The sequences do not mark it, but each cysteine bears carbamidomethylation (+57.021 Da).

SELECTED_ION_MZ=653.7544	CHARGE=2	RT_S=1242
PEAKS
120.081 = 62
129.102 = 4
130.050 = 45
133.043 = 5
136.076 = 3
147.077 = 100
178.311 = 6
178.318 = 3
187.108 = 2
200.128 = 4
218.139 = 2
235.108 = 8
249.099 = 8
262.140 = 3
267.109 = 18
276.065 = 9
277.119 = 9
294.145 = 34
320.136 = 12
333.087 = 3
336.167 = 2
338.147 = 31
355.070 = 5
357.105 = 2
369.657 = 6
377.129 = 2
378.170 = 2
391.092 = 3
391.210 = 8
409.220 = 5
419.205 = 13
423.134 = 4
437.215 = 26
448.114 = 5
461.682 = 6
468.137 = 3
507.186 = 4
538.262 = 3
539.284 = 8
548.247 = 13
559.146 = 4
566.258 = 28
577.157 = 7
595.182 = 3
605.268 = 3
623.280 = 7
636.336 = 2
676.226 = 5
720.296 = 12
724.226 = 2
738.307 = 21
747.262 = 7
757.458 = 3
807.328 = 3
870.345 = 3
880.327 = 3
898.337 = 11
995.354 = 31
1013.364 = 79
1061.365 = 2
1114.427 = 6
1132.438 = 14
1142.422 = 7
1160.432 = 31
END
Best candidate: EHAVEGDCDFQ (0.99)
PTMs: only the fixed ones
Theoretical neutral mass: 1305.4932 Da
Error: +0.8 ppm
Explained intensity: 85%
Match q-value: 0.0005
Source protein: Alpha-2-HS-glycoprotein (AHSG, P02765)
Location: 107-117
Measured neutral mass: 1305.494 Da
Peak identities: y1 (147.077), y2 (294.145), b2 (267.109), b3 (338.147), b4 (437.215), b5 (566.258), b6 (623.280), b7 (738.307), b7 2+ (369.657), b8 (898.337), b9 (1013.364), b9 2+ (507.186), b10 (1160.432), y1-NH3 (130.050), y2-NH3 (277.119), y6-NH3 (724.226), b2-H2O (249.099), b3-H2O (320.136), b4-H2O (419.205), b5-H2O (548.247), b6-H2O (605.268), b7-H2O (720.296), b8-H2O (880.327), b9-H2O (995.354), b10-H2O (1142.422), a4 (409.220), a5 (538.262), a8 (870.345), a10 (1132.438), int(DC) (276.065), int(GDC) (333.087), int(DCD) (391.092), int(CDF) (423.134), int(GDCD) (448.114), immonium F (120.081), immonium C(cam) (133.043)

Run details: Source species: Homo sapiens. Sample details: method: Orbitrap Fusion Lumos, trypsin digest, EThcD. Cleavage enzyme: trypsin. For these spectra the fragmentation method was HCD.